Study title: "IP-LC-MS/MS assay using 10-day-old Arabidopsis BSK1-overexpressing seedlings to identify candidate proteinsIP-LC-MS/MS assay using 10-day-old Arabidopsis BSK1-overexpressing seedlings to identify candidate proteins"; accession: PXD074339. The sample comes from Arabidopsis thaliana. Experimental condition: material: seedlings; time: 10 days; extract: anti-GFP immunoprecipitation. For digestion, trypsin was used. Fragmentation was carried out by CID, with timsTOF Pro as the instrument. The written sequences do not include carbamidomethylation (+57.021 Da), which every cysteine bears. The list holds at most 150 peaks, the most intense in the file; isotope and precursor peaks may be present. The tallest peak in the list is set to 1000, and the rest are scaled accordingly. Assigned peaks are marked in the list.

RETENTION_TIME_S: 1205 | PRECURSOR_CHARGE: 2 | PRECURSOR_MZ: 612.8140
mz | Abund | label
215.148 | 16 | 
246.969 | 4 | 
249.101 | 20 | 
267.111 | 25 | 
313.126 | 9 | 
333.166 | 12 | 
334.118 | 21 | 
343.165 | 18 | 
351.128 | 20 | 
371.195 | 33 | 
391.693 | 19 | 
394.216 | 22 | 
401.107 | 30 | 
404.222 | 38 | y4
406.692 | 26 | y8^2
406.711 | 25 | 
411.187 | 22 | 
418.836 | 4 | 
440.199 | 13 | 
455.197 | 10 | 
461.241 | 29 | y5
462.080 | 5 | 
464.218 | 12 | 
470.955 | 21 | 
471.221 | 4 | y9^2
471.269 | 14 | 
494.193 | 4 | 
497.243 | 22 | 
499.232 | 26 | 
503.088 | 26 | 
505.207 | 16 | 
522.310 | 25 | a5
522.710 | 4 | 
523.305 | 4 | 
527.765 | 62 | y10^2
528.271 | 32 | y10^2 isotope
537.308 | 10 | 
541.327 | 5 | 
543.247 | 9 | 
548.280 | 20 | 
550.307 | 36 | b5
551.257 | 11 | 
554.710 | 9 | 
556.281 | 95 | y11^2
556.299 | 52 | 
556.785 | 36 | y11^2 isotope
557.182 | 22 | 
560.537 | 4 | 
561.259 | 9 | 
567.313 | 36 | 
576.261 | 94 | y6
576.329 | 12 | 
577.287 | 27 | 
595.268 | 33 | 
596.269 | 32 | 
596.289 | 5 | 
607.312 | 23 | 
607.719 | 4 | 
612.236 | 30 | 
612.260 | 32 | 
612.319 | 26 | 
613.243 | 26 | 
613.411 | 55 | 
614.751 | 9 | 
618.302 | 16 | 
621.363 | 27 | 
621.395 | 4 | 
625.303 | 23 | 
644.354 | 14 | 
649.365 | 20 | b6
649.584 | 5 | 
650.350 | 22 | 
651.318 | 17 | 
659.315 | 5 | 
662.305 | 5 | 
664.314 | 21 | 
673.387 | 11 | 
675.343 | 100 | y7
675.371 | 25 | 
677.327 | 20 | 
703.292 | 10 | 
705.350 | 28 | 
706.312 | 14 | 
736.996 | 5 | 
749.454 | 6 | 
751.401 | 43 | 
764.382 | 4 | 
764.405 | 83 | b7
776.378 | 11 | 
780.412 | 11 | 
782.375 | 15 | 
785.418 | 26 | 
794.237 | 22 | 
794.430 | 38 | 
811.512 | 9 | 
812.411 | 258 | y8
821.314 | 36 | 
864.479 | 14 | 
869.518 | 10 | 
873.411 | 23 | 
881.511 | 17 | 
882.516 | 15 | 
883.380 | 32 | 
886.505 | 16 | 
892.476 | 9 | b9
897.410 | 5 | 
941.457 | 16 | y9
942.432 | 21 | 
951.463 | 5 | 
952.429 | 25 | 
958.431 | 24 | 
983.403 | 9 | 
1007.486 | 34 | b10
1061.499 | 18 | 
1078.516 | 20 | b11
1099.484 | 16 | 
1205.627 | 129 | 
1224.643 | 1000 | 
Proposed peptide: IGIEHVDGADAK
Estimated confidence: very high, 99%
Elemental formula: C52H85N15O19
Calculated mass: 1223.6146 Da
Mass error: -1.0 ppm
Intensity explained: 26%
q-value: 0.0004
Measured neutral mass: 1223.613 Da
Residues whose order the peaks leave open: none